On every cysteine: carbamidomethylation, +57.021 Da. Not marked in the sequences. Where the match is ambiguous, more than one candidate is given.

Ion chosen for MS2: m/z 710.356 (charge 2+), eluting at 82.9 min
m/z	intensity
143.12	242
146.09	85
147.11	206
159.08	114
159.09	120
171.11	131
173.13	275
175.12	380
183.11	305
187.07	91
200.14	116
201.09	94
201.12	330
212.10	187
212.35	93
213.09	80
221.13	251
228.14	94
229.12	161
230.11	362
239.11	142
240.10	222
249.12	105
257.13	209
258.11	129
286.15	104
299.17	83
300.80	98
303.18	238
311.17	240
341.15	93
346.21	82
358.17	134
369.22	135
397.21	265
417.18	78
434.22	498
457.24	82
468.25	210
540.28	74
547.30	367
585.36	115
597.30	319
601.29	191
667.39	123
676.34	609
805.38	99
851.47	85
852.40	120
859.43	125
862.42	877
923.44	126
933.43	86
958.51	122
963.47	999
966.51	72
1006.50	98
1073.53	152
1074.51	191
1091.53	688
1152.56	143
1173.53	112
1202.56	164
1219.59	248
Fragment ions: y1 +R = 175.12 | y2 +Q = 303.18 | y3 +M = 434.22 | y4 +I = 547.30 | y5 +E = 676.34 | y6 +W = 862.42 | y7 +T = 963.47 | y8 +Q = 1091.53 | y9 +Q = 1219.59 | b2 +VT = 201.12 | b4 +QQ = 457.24 | y2-NH3 = 286.15 | y8-H2O = 1073.53 | y8-NH3 = 1074.51 | y9-NH3 = 1202.56 | y9-H2O(2+) = 601.29 | b2-H2O = 183.11 | b3-H2O = 311.17 | b5-H2O = 540.28 | a2 = 173.13 | internal TQ-H2O = 212.10 | internal TQ = 230.11 | internal QQ = 257.13 | internal TQQ = 358.17 | immonium W = 159.09
Top candidate: VTQQTWEIMQR (confidence 99%)
Elemental formula: C61H98N18O19S; Matched intensity: 61%; Bonds covered: 9 of 10; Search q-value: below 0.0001; Neutral mass: 1418.697 Da

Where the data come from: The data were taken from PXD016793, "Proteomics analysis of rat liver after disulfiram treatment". Sample species: Rattus norvegicus. Sample conditions: strain: Sprague-Dawley; material: liver; treatment: none (standard diet alone); dose: 0 mg/kg body weight; medium: standard diet; time: 12 weeks. The protease here was trypsin. Mass spectrometer: Q Exactive. Fragmentation method: HCD.